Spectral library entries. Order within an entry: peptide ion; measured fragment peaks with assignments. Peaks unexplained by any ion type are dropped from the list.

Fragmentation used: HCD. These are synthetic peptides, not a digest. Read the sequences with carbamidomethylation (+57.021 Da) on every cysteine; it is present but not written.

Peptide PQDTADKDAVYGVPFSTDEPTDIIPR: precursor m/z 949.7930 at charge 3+
{136.08, 11%}(imm. Y) {217.13, 19%}(int. PF-CO) {226.12, 17%}(b2) {227.10, 13%}(int. EP)
{245.13, 15%}(int. PF) {272.17, 21%}(y2) {332.16, 12%}(int. PFS) {385.25, 12%}(y3)
{498.34, 14%}(y4) {548.23, 11%}(int. PFSTD) {628.26, 14%}(b6) {631.29, 23%}(b12²⁺)
{677.28, 10%}(int. PFSTDE) {680.82, 15%}(b13²⁺) {744.37, 81%}(y13²⁺) {811.47, 54%}(y7)
{940.51, 32%}(y8) {943.78, 13%}(prec-H2O³⁺) {1041.48, 18%}(b10) {1055.54, 23%}(y9)
{1156.59, 18%}(y10) {1243.61, 40%}(y11) {1261.56, 14%}(b12) {1311.62, 11%}(y24²⁺)
{1360.64, 67%}(b13) {1390.69, 14%}(y12) {1487.74, 100%}(y13)
ID confidence: almost certain